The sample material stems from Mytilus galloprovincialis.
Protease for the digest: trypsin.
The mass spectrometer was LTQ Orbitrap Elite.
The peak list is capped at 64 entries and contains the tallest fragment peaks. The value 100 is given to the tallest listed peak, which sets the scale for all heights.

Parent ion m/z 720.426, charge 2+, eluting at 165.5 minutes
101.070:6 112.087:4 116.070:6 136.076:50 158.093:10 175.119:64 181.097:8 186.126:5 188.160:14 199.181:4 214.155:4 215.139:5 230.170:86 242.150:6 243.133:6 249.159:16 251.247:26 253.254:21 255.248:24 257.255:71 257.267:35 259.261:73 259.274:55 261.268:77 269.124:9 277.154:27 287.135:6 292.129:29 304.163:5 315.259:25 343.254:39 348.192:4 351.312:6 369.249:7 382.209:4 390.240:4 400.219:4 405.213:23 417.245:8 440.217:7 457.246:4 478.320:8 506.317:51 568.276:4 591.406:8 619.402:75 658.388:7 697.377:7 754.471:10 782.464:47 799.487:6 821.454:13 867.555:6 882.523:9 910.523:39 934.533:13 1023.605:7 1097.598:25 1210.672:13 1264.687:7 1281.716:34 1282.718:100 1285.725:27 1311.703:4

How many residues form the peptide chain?
It has 9 residues.

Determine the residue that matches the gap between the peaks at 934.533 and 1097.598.
The two peaks differ by 163.065; this matches tyrosine (Y), residue mass 163.063.

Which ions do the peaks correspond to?
  175.119 y1
  304.163 y2
  417.245 y3
  658.388 y5
  821.454 y6
  934.533 y7
  1097.598 y8
  343.254 b1
  506.317 b2
  619.402 b3
  782.464 b4
  910.523 b5
  1023.605 b6
  158.093 y1-NH3
  287.135 y2-NH3
  400.219 y3-NH3
  315.259 a1
  478.320 a2
  591.406 a3
  754.471 a4
  882.523 a5
  405.213 internal-LYQ
  440.217 internal-YLY
  568.276 internal-YLYQ
  101.070 immonium Q
  112.087 immonium R-NH3
  136.076 immonium Y
  230.170 tag ion

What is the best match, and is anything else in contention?
[+229.1629]-LYLYQLLER, near certain

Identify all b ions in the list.
b1, b2, b3, b4, b5 and b6.

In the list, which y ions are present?
y1, y2, y3, y5, y6, y7 and y8.

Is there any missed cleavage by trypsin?
Zero missed sites.

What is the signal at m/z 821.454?
m/z 821.454 is due to y6, that is, the last 6 residues (YQLLER), charge 1+.